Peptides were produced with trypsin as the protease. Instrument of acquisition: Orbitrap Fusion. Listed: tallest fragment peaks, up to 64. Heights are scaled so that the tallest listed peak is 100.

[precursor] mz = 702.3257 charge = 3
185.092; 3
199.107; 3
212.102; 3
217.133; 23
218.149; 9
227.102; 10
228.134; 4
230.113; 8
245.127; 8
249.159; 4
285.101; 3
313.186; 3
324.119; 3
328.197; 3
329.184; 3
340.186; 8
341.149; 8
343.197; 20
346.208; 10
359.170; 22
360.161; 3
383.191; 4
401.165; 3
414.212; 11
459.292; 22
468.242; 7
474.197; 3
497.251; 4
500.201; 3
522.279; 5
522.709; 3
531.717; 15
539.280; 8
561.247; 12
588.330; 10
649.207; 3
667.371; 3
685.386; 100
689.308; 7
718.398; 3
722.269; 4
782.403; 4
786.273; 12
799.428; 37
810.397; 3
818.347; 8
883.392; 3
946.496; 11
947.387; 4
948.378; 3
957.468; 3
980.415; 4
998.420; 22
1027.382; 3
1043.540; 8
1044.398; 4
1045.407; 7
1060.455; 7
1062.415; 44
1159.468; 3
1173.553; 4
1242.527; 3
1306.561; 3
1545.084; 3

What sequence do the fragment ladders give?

Precursor record: m/z 702.3257 | charge 3+ | neutral mass 2103.955 Da.

Series: y; read from: C-terminus; start: water plus a proton (19.018):
y2 218.149: +199.131 = maybe A + K; order not shown
y3 346.208: +128.059 = Q
y4 459.292: +113.084 = L/I
y5 588.330: +129.038 = E
y6 685.386: +97.056 = P
y7 799.428: +114.042 = N
y8 946.496: +147.068 = F
y9 1043.540: +97.044 = P
Step from the last y ion to MH+: 1061.42 = an open gap

Here is the b series, read from the N-terminus and starting from a proton (1.007):
b(n) 414.212: +413.205 = an open gap
b(n) 561.247: +147.035 = M(+15.99)
b(n) 689.308: +128.061 = Q
b(n) 818.347: +129.039 = E
b(n) 947.387: +129.040 = E
b(n) 1062.415: +115.028 = D
b(n) 1159.468: +97.053 = P

These steps get as far as <gap 413.205>M[Oxidation]QEEDPFNPELQ<gap 199.131>, leaving the gaps open. L is written for L/I.

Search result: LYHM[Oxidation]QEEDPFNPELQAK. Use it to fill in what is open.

LYH accounts for the 413.205 gap (calc. 413.206).
AK accounts for the 199.131 gap (calc. 199.132).
Calculated mass 2103.957 Da; observed 2103.955 Da.

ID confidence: 99%
Assigned peaks: int PE-CO at 199.11 | int NP at 212.10 | int PF-CO at 217.13 | y(2) at 218.15 | int PE at 227.10 | int PF at 245.13 | a(2) at 249.16 | int HM[Oxidation] at 285.10 | int LQA at 313.19 | y(3)-H2O at 328.20 | y(3)-NH3 at 329.18 | int PEL at 340.19 | y(6)²⁺ at 343.20 | y(3) at 346.21 | int PFN at 359.17 | b(6)-NH3²⁺ at 401.17 | b(3) at 414.21 | y(4) at 459.29 | int PELQ at 468.24 | b(7)²⁺ at 474.20 | b(4)-CH4SO at 497.25 | y(9)²⁺ at 522.28 | b(8)-H2O²⁺ at 522.71 | b(8)²⁺ at 531.72 | int PELQA at 539.28 | b(4) at 561.25 | y(5) at 588.33 | y(6)-H2O at 667.37 | y(6) at 685.39 | b(5) at 689.31 | y(7)-NH3 at 782.40 | y(7) at 799.43 | b(6) at 818.35 | b(7)-CH4SO at 883.39 | y(8) at 946.50 | b(7) at 947.39 | b(8)-CH4SO at 998.42 | y(9) at 1043.54 | b(8)-H2O at 1044.40 | b(8) at 1062.42 | b(9) at 1159.47